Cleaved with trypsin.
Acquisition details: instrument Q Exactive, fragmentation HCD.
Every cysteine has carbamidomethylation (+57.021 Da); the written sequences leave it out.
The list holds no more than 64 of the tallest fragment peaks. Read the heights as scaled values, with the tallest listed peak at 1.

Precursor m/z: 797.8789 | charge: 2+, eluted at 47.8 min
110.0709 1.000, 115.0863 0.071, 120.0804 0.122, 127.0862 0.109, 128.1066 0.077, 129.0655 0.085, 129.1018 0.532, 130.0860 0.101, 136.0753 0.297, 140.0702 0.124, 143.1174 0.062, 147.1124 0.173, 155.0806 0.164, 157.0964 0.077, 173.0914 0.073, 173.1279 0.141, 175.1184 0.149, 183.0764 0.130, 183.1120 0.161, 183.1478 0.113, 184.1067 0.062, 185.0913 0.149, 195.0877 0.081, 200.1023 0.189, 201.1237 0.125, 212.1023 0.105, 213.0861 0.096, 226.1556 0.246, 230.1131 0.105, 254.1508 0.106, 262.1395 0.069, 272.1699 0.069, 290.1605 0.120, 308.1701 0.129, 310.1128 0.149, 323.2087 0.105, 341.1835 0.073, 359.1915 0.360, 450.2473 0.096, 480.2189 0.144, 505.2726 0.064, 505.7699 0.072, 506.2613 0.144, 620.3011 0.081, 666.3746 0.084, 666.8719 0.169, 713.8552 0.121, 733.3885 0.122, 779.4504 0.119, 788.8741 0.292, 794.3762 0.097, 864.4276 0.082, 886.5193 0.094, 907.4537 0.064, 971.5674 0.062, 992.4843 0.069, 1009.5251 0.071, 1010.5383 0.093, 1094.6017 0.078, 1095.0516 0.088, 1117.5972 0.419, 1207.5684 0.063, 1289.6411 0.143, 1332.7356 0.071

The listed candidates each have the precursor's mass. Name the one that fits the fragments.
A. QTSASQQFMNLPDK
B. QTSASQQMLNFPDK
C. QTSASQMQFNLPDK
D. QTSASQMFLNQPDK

Chosen: B (QTSASQQMLNFPDK). Matched b and y ions by option: 7 for A, 10 for B, 7 for C and 6 for D.

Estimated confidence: almost certain
Fragment assignments: y1-H2O 129.10, y3 359.19, precursor-H2O²⁺ 788.87, y1 147.11, y4 506.26, immonium F 120.08, y6 733.39, b2-H2O 212.10, b2 230.11, y1-NH3 130.09, b2-NH3 213.09, y7 864.43, y5 620.30, y3-H2O 341.18, y2 262.14, y8 992.48, y10 1207.57